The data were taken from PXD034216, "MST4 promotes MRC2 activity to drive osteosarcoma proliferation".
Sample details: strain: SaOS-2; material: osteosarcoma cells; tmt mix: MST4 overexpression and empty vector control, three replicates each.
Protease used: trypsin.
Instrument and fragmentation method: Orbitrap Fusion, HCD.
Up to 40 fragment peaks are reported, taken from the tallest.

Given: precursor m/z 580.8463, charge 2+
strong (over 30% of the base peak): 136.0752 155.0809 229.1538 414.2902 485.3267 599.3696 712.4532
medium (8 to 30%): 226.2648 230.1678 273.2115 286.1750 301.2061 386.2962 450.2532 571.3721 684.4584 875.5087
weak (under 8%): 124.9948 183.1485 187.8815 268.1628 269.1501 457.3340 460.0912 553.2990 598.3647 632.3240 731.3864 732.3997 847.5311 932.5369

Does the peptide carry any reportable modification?
Yes, this peptide has a TMT 6/10/11-plex tag on the N-terminus.

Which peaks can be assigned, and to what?
136.08,imm Y
155.08,int. GP
229.15,y(2)
230.17,intact tag
268.16,y(3)-H2O
273.21,a(1)
286.18,y(3)
301.21,b(1)
386.30,a(2)
414.29,b(2)
457.33,a(3)
485.33,b(3)
571.37,a(4)
599.37,b(4)
684.46,a(5)
712.45,b(5)
875.51,b(6)
932.54,b(7)

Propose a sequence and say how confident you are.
{"(+229.16)-AIANLYGPL": "confident"}

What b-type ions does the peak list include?
b1, b2, b3, b4, b5, b6 and b7.

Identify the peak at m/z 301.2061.
The peak at m/z 301.2061 is the ion b(1), which here means the first residue (A), charge 1+.

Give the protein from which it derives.
Ran GTPase-activating protein 1 (RANGAP1, P46060), residues 531 to 539.

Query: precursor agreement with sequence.
The calculated m/z comes out at 580.8475, for an error of -2.0 ppm.